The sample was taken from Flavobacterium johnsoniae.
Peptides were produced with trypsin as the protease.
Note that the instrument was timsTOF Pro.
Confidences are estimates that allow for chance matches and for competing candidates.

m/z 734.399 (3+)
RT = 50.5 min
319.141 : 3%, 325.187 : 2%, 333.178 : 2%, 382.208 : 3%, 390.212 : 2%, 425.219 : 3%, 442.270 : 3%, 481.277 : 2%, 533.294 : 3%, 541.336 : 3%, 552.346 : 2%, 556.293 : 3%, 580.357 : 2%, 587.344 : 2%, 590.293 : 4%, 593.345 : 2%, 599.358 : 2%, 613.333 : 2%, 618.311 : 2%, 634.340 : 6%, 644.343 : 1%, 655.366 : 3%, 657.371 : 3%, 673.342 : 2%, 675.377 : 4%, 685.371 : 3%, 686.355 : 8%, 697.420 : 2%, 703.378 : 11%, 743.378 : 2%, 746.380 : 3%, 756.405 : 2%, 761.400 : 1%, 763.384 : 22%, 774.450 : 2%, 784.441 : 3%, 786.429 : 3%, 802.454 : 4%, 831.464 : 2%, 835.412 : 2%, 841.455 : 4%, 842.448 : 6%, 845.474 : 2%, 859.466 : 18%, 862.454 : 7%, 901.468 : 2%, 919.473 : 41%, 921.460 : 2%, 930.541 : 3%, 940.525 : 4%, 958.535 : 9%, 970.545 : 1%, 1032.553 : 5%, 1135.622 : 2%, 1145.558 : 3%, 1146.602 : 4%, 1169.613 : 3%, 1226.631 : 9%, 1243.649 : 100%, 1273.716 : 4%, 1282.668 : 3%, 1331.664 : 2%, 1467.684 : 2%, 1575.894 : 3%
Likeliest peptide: FNGVTALVGVPNIGVETSIGEK [99%]
Modifications: none
Elemental formula: C98H161N25O32
Calculated mass: 2200.1739 Da
Share of listed intensity explained: 79%
Bonds covered: 15 of 21
Neutral mass: 2200.175 Da
Order taken from the database: F1-N2, V4-A6, S18-I19, G20-K22
Peak annotations: 319.141 is b3; 325.187 is int(PNI); 333.178 is y3; 382.208 is int(PNIG); 481.277 is int(PNIGV); 533.294 is y5; 590.293 is b6; 613.333 is y12-H2O++; 634.340 is y6; 685.371 is b7-H2O; 686.355 is b7-NH3; 703.378 is b7; 763.384 is y7; 774.450 is a8; 784.441 is b8-H2O; 802.454 is b8; 841.455 is b9-H2O; 842.448 is b9-NH3; 859.466 is b9; 862.454 is y8; 901.468 is y9-H2O; 919.473 is y9; 930.541 is a10; 940.525 is b10-H2O; 958.535 is b10; 970.545 is y20++; 1032.553 is y10; 1146.602 is y11; 1226.631 is y12-NH3; 1243.649 is y12